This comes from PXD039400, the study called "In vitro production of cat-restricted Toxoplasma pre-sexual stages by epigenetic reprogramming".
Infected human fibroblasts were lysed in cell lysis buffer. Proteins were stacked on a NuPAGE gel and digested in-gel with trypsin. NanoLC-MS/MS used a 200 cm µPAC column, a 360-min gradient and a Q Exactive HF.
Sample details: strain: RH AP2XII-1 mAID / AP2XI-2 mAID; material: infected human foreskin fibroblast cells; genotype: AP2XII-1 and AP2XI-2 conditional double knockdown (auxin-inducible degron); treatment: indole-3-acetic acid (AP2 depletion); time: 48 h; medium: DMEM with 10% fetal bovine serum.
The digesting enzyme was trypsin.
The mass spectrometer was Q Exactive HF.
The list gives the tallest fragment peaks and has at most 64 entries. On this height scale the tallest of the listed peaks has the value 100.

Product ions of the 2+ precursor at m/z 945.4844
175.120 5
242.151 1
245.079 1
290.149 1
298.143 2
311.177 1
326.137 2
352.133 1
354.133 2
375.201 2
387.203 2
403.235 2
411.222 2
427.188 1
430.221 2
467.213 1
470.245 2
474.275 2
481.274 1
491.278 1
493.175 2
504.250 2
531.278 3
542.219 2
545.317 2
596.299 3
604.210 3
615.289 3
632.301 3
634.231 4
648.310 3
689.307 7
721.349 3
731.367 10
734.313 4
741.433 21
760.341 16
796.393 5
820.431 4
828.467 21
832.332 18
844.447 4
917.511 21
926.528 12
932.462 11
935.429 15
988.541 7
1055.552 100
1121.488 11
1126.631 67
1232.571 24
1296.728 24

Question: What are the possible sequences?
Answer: FGM[Oxidation]QNGLGQLSPVAAIDR [high, 99%]

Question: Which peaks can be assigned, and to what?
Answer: 175.12 -> y1; 242.15 -> int VAA; 290.15 -> y2; 352.13 -> b3; 403.24 -> y3; 474.28 -> y4; 545.32 -> y5; 634.23 -> b6-NH3; 741.43 -> y7; 828.47 -> y8; 1126.63 -> y11; 1296.73 -> y13

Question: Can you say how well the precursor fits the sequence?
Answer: We calculate m/z 945.4805, so the error is +4.1 ppm.

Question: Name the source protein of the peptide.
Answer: Glycogen debranching enzyme (TGVEG_226910, V4ZBE9, Toxoplasma gondii), residues 656 to 673 (shared; other genes: 1).